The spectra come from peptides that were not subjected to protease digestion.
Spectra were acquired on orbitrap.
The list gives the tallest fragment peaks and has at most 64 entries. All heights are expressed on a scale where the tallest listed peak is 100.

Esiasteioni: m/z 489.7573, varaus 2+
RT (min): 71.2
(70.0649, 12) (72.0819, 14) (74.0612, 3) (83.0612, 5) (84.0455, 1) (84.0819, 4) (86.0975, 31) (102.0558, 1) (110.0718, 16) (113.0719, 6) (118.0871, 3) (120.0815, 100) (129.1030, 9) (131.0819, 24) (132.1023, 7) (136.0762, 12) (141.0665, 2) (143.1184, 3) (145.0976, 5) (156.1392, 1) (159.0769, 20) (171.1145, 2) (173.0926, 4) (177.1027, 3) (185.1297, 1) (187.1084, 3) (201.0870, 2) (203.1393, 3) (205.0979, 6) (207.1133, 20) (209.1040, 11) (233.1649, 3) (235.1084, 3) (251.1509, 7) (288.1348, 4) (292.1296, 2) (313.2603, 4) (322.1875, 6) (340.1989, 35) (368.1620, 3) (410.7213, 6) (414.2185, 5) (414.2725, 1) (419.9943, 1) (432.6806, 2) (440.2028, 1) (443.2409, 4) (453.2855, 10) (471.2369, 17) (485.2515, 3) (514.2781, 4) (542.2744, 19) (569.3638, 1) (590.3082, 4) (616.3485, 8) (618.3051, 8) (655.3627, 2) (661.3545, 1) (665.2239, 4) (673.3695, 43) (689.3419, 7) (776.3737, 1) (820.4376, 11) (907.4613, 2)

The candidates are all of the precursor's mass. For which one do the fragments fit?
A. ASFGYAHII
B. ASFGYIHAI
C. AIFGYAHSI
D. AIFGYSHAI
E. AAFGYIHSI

B, i.e. ASFGYIHAI. Ion matches (b and y): 8 for A, 11 for B, 3 for C, 6 for D and 2 for E.

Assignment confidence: very high, 99%
Assigned peaks: 86.0975 immonium L/I, 110.0718 immonium H, 120.0815 immonium F, 131.0819 a2+, 132.1023 y1+, 136.0762 immonium Y, 141.0665 b2-H2O+, 159.0769 b2+, 177.1027 internal FG-CO, 185.1297 y2-H2O+, 203.1393 y2+, 205.0979 internal FG, 207.1133 internal SF-CO, 209.1040 internal HA, 235.1084 internal SF, 251.1509 internal IH, 288.1348 b3-H2O+, 292.1296 internal SFG, 322.1875 y3-H2O+, 340.1989 y3+, 368.1620 internal FGY, 410.7213 y7++, 453.2855 y4+, 471.2369 internal GYIH, 485.2515 internal YIHA, 616.3485 y5+, 673.3695 y6+, 776.3737 b7+, 820.4376 y7+, 907.4613 y8+